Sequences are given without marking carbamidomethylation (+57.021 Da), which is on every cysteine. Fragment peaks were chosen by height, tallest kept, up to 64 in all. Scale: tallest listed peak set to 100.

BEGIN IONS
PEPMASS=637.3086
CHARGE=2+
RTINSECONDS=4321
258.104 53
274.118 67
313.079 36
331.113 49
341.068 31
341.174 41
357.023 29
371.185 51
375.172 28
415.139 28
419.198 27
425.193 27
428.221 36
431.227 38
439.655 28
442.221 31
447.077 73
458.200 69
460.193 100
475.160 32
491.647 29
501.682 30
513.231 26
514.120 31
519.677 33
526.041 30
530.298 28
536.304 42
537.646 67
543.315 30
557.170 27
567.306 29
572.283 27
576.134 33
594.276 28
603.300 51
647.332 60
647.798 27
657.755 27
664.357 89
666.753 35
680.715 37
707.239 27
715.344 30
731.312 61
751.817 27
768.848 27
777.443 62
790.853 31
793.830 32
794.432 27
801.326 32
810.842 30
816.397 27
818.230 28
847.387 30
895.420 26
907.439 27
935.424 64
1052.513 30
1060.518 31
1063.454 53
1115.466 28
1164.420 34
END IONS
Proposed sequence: SWWVGDIPVSGA
Estimated confidence: 25%
Fragment annotation:
y(6)	543.315
b(2) +SW	274.118
b(3) +W	460.193
b(6) +VGD	731.312

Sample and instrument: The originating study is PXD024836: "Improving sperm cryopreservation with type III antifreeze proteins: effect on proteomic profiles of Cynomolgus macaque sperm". Sample details: organism: Macaca fascicularis; material: sperm. The digesting enzyme was trypsin. MS/MS acquired on timsTOF Pro.